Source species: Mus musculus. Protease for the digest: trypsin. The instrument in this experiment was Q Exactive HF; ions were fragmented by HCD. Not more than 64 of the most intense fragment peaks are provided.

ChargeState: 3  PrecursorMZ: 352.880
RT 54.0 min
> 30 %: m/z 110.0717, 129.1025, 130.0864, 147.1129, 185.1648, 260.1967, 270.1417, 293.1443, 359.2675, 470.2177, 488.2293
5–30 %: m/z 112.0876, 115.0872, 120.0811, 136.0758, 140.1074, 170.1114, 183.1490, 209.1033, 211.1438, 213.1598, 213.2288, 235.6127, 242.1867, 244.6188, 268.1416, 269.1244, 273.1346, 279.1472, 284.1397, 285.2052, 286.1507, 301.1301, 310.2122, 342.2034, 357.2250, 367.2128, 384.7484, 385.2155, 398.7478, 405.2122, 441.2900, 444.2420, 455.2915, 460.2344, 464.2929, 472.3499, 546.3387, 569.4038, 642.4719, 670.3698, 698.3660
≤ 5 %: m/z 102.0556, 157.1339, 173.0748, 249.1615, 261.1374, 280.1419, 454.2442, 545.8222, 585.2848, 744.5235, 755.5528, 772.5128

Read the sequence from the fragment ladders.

Neutral mass 1055.618 Da (precursor m/z 352.880, 3+).

y-ion ladder, read starting at the C-terminus, from H2O plus a proton (19.018):
y1 147.1129: +128.0951 = K
y2 260.1967: +113.0838 = L/I
y3 359.2675: +99.0708 = V
y4 472.3499: +113.0824 = L/I
y5 569.4038: +97.0539 = P
Final y -> MH+: 487.22 = an unresolved gap

For the b series, read from the N-terminus and start from a proton (1.007):
b2 286.1507: +285.1434 = a gap that could be E + R, or V + W
b3 385.2155: +99.0648 = V
b4 488.2293: +103.0138 = C
b5 585.2848: +97.0555 = P
b6 698.3660: +113.0812 = L/I
Gap from the last b ion to MH+ - H2O: 340.25 = an unresolved gap

Combined: [285.1434]VCPLVLK. These steps give only the mass of each gap. Mass does not tell L from I, so L stands for either.

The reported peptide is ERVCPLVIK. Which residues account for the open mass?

The gap of 285.1434 is ER, calculated 285.144.
Whole peptide: calculated 1055.616 Da, measured 1055.618.

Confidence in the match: almost certain
Peak labels:
y1 147.1129
b4 488.2293
y1-H2O 129.1025
y1-NH3 130.0864
b4-H2O 470.2177
y2 260.1967
y3 359.2675
internal-LV-CO 185.1648
b5^2 293.1443
b4-H2O^2 235.6127
b6 698.3660
y4 472.3499
b2 286.1507
internal-LV 213.1598
internal-PL 211.1438
a6 670.3698
b5-H2O^2 284.1397
b3 385.2155
a4 460.2344
y5^2 285.2052
internal-PLV 310.2122
internal-PL-CO 183.1490
b2-NH3 269.1244
y5 569.4038
b2-H2O 268.1416
b3-H2O 367.2128
a3 357.2250
y2-H2O 242.1867
y8^2 464.2929
b4^2 244.6188
immonium R-NH3 112.0876
b5 585.2848
a1 102.0556